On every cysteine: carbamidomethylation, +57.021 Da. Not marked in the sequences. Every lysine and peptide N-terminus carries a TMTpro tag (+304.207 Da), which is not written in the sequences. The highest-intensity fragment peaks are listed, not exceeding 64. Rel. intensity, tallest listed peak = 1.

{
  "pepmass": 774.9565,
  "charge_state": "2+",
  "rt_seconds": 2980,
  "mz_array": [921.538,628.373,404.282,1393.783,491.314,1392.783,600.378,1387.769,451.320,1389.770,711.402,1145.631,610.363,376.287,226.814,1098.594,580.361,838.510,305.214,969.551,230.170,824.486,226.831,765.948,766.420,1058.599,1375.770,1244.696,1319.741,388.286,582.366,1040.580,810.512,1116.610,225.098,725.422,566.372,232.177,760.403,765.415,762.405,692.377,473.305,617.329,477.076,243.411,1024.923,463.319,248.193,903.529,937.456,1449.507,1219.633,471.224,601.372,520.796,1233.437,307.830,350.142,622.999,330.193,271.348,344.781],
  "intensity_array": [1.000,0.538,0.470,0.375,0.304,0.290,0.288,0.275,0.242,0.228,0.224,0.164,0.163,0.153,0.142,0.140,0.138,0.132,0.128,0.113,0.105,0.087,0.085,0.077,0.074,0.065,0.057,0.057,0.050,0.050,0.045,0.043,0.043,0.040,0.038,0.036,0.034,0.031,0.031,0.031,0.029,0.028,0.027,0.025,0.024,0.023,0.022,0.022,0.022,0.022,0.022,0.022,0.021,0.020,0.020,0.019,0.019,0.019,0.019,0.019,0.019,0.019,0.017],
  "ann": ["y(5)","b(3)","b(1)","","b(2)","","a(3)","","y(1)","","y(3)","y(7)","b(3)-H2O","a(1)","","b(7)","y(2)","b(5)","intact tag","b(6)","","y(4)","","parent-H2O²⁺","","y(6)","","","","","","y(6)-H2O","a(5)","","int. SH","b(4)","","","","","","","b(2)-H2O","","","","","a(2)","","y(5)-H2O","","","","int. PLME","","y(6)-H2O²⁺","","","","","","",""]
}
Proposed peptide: VSHPLMEK
Estimated probability: 0.99
Formula: C57[13C]14H119N13[15N]4O18S; Intensity explained: 66%; Species: Bdellovibrio bacteriovorus; Residues whose order the peaks leave open: none

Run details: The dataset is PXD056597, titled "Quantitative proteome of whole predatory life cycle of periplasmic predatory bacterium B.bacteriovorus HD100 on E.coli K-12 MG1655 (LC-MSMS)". The sample comes from Bdellovibrio bacteriovorus HD100. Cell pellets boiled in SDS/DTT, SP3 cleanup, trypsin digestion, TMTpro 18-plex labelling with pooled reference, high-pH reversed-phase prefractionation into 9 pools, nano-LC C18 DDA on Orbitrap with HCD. Sample conditions: strain: HD100 and K-12 MG1655; material: cell pellet; genotype: wild type; medium: Ca/HEPES buffer. The proteins were cleaved with trypsin. Analysis was carried out on Orbitrap Fusion Lumos.